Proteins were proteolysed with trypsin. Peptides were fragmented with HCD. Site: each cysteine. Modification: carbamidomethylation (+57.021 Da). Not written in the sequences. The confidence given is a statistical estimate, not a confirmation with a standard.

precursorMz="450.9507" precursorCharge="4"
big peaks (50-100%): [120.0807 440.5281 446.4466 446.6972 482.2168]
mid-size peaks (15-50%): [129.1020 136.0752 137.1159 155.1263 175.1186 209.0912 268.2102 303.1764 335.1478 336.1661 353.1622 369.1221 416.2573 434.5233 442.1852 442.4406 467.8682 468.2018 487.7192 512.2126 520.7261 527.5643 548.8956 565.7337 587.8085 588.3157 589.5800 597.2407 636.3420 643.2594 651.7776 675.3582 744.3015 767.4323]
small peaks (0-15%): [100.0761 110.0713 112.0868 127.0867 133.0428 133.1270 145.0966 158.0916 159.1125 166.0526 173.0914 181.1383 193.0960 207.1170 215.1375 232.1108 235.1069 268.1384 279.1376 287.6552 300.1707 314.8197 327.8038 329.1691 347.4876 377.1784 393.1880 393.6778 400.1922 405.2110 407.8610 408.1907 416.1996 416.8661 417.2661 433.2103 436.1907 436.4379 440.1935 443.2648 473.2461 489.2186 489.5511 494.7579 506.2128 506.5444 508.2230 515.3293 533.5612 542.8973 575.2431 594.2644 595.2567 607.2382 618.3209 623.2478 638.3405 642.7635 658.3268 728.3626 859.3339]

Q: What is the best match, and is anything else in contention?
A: QRDRDDRDFDFCR
Probability: 99%
Competing matches: none

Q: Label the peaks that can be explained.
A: {"175.1186": "y1", "335.1478": "y2", "482.2168": "y3", "597.2407": "y4", "744.3015": "y5", "859.3339": "y6", "508.2230": "y7 2+", "565.7337": "y8 2+", "623.2478": "y9 2+", "467.8682": "y10 3+", "506.2128": "y11 3+", "400.1922": "b3", "336.1661": "b5 2+", "393.6778": "b6 2+", "314.8197": "b7 3+", "353.1622": "b8 3+", "440.5281": "b10 3+", "489.5511": "b11 3+", "542.8973": "b12 3+", "158.0916": "y1-NH3", "268.1384": "b2-NH3", "520.7261": "b8-NH3 2+", "594.2644": "b9-NH3 2+", "651.7776": "b10-NH3 2+", "446.4466": "p-H2O 4+", "446.6972": "p-NH3 4+", "112.0868": "R-NH3 immonium", "120.0807": "F immonium", "133.0428": "C(cam) immonium", "468.2018": "y10 3+ 13C"}

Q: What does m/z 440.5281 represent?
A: At m/z 440.5281: b10 3+, corresponding to the first 10 residues (QRDRDDRDFD), charge 3+.